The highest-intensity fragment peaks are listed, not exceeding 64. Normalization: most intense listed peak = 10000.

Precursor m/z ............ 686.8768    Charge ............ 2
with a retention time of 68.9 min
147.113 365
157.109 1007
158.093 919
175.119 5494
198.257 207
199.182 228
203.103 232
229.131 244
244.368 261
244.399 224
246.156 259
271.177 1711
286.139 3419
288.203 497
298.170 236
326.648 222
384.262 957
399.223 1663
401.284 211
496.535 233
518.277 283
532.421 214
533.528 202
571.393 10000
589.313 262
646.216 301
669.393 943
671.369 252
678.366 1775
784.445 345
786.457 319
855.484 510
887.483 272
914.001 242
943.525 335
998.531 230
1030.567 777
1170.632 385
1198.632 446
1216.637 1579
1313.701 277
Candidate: RWSQLLANSAAR
Confidence in the match: secure
Calculated mass: 1371.7371 Da
Precursor mass error: +1.4 ppm
Share of listed intensity explained: 39%
Bond coverage: 8 of 11
Source protein: Spectrin alpha chain, non-erythrocytic 1 (SPTAN1, Q13813)
Peak annotations: 175.119 y1, 246.156 y2, 518.277 y5, 589.313 y6, 943.525 y9, 1030.567 y10, 1216.637 y11, 671.369 b5, 784.445 b6, 855.484 b7, 1198.632 b11, 157.109 y1-H2O, 158.093 y1-NH3, 229.131 y2-NH3, 1170.632 a11, 678.366 precursor-NH3^2+

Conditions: Species: Homo sapiens. Conditions of this sample: material: primary meningeal cells; extract: tryptic digest, total proteome. Proteolysis was carried out with trypsin. Instrument for these spectra: Q Exactive HF.